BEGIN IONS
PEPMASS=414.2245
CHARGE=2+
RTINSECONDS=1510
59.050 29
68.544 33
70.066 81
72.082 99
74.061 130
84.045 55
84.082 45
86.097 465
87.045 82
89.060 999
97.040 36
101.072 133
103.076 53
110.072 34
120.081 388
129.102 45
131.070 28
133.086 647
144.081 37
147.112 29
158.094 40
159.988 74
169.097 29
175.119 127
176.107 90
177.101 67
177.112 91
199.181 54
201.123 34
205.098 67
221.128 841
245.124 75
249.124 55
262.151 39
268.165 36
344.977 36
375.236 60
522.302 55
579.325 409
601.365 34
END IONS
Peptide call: TFGFLSR
Reliability: almost certain
Mods: none | Calculated monoisotopic mass: 826.4337 Da | Bond coverage: 5 of 6 | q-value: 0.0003 | Organism: Homo sapiens
Explained peaks: 175.119 (y1) | 262.151 (y2) | 375.236 (y3) | 522.302 (y4) | 579.325 (y5) | 249.124 (b2) | 158.094 (y1-NH3) | 245.124 (y2-NH3) | 74.061 (a1) | 221.128 (a2) | 177.101 (int FG-CO) | 201.123 (int LS) | 205.098 (int FG) | 86.097 (L/I immonium) | 120.081 (F immonium)

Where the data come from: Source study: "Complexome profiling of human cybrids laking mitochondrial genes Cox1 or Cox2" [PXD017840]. The analysed material came from Homo sapiens. The sample: run type: fraction series; strain: 143B osteosarcoma-derived cybrid; genotype: lacking mitochondrial MT-CO2 (Cox2); extract: blue-native gel slice, in-gel tryptic digest; fraction: 31. The peptides come from proteins digested with trypsin. Spectra were recorded on Q Exactive using HCD fragmentation.